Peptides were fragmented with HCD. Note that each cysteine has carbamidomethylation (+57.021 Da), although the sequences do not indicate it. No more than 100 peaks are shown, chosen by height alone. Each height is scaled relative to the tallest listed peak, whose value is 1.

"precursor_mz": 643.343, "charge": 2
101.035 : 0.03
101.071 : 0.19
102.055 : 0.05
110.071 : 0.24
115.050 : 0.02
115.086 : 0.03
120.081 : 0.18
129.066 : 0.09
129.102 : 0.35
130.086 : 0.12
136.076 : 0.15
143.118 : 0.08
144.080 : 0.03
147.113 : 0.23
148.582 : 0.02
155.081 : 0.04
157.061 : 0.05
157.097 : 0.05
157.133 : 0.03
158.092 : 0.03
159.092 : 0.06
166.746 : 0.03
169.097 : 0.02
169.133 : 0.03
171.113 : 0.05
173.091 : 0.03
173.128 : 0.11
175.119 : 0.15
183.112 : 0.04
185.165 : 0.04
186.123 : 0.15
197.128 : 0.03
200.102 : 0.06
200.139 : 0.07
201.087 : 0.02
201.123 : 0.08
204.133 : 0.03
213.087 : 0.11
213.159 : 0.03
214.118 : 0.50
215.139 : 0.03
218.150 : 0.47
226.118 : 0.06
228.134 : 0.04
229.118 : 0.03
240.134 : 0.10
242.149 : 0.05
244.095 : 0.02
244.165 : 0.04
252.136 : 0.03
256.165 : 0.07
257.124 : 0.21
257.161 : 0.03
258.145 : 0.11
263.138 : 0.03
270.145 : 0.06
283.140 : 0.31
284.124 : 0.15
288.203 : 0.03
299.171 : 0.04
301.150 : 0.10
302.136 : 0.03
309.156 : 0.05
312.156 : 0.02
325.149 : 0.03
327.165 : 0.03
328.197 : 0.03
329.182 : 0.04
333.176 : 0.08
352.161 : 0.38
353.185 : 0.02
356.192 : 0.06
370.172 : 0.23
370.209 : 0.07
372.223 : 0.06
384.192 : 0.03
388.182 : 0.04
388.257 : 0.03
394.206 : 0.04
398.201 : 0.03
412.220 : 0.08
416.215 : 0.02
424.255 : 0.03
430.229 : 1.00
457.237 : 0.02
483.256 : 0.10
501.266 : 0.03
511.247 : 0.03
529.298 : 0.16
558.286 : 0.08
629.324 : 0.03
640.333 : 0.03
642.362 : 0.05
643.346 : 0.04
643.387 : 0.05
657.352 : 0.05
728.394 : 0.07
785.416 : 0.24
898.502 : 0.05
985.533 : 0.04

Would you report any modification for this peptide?
Yes. To report: carbamylation on the N-terminus.

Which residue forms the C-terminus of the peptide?
K, lysine.

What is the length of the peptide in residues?
13 residues long.

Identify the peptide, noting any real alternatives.
(+43.01)-GLSSLGAQVPDAK, 99%

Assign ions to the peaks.
430.229 [y4], 214.118 [b2], 218.150 [y2], 129.102 [y1-H2O], 283.140 [b3-H2O], 785.416 [y8], 147.113 [y1], 370.172 [b4-H2O], 257.124 [GAQ internal], 101.071 [Imm-Q], 529.298 [y5], 284.124 [PDA internal], 186.123 [a2], 130.086 [y1-NH3], 258.145 [SLG internal], 213.087 [PD internal], 301.150 [b3], 240.134 [SLG-H2O internal], 483.256 [b5-H2O], 129.066 [GA internal], 201.123 [y2-NH3], 143.118 [LG-CO internal], 412.220 [y4-H2O], 558.286 [b6], 333.176 [y3], 370.209 [LGAQ internal], 200.139 [y2-H2O], 728.394 [y7], 356.192 [GAQV internal], 200.102 [AQ internal], 657.352 [y6], 242.149 [LGA internal], 898.502 [y9], 171.113 [LG internal], 228.134 [QV internal], 985.533 [y10], 299.171 [AQV internal], 329.182 [y6²⁺], 388.182 [b4], 629.324 [b7], 101.035 [b1], 197.128 [VP internal], 640.333 [y6-NH3], 169.133 [VP-CO internal], 501.266 [b5], 312.156 [VPD internal]